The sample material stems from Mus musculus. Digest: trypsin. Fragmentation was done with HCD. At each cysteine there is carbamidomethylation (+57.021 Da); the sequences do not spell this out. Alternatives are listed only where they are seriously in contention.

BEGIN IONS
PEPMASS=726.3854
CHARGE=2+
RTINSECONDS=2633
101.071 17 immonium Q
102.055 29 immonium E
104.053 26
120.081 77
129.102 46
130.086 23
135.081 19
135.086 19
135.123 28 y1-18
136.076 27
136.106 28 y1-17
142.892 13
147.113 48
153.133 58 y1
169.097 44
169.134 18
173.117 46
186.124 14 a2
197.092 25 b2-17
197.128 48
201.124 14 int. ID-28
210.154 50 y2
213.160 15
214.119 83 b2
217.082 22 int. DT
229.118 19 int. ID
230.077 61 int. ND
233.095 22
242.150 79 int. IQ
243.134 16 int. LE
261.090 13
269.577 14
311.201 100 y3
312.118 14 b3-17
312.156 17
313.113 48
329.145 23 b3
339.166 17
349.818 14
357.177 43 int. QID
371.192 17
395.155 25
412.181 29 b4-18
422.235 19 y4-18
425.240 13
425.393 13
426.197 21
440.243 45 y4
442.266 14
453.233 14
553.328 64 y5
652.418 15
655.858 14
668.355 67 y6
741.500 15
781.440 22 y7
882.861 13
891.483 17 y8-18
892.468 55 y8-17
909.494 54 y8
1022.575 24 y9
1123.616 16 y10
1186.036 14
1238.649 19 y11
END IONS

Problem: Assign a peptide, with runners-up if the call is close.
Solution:
1. VNDTIQIDLETGK[+6.0201] (confidence 0.99)

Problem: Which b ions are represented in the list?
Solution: b2 and b3.

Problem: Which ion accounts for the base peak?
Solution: The peak at m/z 311.201 comes from y3, that is, the last 3 residues (TGK), charge 1+.